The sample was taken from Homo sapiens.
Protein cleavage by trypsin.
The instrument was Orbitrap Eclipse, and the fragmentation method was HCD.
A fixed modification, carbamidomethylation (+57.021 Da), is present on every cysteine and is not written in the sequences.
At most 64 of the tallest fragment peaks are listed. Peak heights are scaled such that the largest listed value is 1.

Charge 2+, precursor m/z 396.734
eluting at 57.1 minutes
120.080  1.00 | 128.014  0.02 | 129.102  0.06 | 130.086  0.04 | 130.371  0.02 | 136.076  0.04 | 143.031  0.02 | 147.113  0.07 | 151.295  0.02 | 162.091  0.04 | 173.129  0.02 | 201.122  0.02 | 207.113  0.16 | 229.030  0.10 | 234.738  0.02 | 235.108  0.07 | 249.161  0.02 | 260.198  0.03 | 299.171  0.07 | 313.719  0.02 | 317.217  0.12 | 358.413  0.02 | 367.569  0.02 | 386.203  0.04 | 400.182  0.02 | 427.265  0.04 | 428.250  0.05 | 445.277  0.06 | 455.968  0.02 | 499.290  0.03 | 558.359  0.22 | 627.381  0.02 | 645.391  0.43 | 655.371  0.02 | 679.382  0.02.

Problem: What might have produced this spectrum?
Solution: FSLQGLK
Confidence in the match: 0.99
Other contenders: none in contention

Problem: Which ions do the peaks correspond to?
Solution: 120.080 immonium F; 129.102 y1-H2O; 130.086 y1-NH3; 147.113 y1; 173.129 internal SL-CO; 201.122 internal SL; 207.113 a2; 235.108 b2; 260.198 y2; 299.171 internal LQG; 317.217 y3; 386.203 internal SLQG; 427.265 y4-H2O; 428.250 y4-NH3; 445.277 y4; 558.359 y5; 627.381 y6-H2O; 645.391 y6